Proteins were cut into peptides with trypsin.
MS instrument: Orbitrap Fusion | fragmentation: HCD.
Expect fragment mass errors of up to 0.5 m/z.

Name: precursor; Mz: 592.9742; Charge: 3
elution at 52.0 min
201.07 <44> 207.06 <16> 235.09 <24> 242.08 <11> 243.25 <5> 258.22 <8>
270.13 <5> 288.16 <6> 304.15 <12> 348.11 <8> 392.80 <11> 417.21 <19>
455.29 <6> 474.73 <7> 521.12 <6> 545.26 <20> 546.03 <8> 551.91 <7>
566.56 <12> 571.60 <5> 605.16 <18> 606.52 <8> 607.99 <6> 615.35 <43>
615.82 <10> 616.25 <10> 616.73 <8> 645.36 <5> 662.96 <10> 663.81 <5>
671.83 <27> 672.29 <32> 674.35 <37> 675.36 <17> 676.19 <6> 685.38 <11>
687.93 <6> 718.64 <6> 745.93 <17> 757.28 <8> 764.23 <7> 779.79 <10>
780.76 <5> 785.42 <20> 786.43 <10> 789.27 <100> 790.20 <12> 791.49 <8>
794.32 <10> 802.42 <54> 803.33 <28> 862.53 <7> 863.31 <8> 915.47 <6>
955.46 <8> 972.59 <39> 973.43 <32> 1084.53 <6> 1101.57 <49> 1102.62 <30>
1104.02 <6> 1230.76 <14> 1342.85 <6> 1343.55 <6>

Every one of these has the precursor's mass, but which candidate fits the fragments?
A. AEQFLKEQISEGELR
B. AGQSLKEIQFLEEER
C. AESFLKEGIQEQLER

C: AESFLKEGIQEQLER. Matches among the b and y ions: 6 for A, 6 for B and 19 for C.

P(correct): 99%
What each peak is: 201.07: b2; 270.13: b3-H2O; 288.16: b3; 304.15: y2; 417.21: y3; 545.26: y4; 606.52: y10-H2O 2+; 607.99: b11-H2O 2+; 615.35: y10 2+; 662.96: y11-H2O 2+; 671.83: y11 2+ or b12-H2O 2+; 674.35: y5; 675.36: y5 isotope; 785.42: y6-NH3; 786.43: y6-NH3 isotope; 789.27: y13 2+; 802.42: y6; 803.33: y6 isotope; 862.53: b8; 915.47: y7; 955.46: y8-NH3; 972.59: y8; 1084.53: y9-NH3; 1101.57: y9; 1102.62: y9 isotope; 1342.85: y11; 1343.55: b12-NH3